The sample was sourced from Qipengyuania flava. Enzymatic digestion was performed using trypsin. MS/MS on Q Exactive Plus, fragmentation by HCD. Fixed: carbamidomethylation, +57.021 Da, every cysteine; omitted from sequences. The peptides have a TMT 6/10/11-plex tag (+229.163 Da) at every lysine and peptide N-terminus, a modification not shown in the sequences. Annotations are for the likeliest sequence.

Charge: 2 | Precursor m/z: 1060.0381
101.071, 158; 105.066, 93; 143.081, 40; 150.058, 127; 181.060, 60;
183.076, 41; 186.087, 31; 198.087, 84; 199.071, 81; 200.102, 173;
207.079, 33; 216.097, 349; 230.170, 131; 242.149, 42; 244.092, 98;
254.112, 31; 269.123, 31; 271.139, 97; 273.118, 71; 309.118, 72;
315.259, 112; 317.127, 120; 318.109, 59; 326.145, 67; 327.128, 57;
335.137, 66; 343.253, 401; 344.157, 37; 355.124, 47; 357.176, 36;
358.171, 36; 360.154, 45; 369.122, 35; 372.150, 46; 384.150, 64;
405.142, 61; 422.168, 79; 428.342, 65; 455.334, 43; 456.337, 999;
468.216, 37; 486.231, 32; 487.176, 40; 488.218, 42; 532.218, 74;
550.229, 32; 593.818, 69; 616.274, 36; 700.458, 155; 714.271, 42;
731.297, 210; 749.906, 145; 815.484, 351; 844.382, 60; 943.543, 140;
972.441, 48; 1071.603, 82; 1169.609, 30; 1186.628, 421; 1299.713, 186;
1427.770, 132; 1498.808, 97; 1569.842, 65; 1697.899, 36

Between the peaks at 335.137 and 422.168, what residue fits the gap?
Spacing 87.031 -> serine (S), residue mass 87.032.

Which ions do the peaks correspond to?
y1 at 150.058; y2 at 207.079; y3 at 335.137; y4 at 422.168; y5 at 550.229; b1 at 343.253; b2 at 456.337; b4 at 700.458; b5 at 815.484; b6 at 943.543; b7 at 1071.603; b8 at 1186.628; b9 at 1299.713; b10 at 1427.770; b11 at 1498.808; b12 at 1569.842; b13 at 1697.899; y3-H2O at 317.127; y3-NH3 at 318.109; y4-NH3 at 405.142; y5-H2O at 532.218; b8-NH3 at 1169.609; a1 at 315.259; a2 at 428.342; int(AA) at 143.081; int(QG) at 186.087; int(QS-H2O) at 198.087; int(QA) at 200.102; int(QS) at 216.097; int(IQ) at 242.149; int(DQ) at 244.092; int(QAA) at 271.139; int(SQG) at 273.118; int(QSQ-H2O) at 326.145; int(QSQ) at 344.157; int(QDI) at 357.176; int(AAQS) at 358.171; int(PFD) at 360.154; int(DQQ) at 372.150; int(DQQD) at 487.176; int(PFDQQ) at 616.274; int(PFDQQD) at 731.297; imm Q at 101.071; whole tag at 230.170

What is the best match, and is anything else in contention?
* IIPFDQQDIQAAQSQGM (confidence 0.99)

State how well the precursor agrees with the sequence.
Against the calculated m/z of 1060.0382, the error is -0.1 ppm.